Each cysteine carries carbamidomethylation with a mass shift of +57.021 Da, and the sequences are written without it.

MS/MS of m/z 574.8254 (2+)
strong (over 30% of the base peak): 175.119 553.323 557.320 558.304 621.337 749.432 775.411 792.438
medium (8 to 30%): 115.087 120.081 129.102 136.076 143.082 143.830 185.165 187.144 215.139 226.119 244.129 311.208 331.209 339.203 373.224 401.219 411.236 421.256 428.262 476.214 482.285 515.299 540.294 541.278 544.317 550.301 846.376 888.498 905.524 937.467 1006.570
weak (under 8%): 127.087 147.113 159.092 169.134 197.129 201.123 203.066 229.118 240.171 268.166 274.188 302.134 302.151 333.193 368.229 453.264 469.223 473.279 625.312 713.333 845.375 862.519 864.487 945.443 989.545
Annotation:
175.119: y(1) +R
274.188: y(2) +V
421.256: y(3) +F
550.301: y(4) +E
621.337: y(5) +A
792.438: y(6) +K[Carbamyl]
905.524: y(7) +I
453.264: y(7)^2
1006.570: y(8) +T
143.082: b(2) +AA
244.129: b(3) +T
775.411: y(6)-NH3
888.498: y(7)-NH3
989.545: y(8)-NH3
226.119: b(3)-H2O
339.203: b(4)-H2O
115.087: a(2)
120.081: imm. F
Putative peptide: AATIK[Carbamyl]AEFVR [probable]
Theoretical neutral mass: 1147.6350 Da
Precursor mass error: +1.1 ppm
Explained intensity: 39%
Cleavages seen: 8 of 9
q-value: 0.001
Stretches of unproven order: none

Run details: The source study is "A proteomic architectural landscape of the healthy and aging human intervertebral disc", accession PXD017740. Derived from Homo sapiens. Conditions of this sample: material: intervertebral disc; extract: 4M guanidine hydrochloride extract, tryptic peptides; fraction: high pH reversed-phase fraction 2. For digestion, trypsin was used. Spectra were recorded on Orbitrap Fusion Lumos using HCD fragmentation.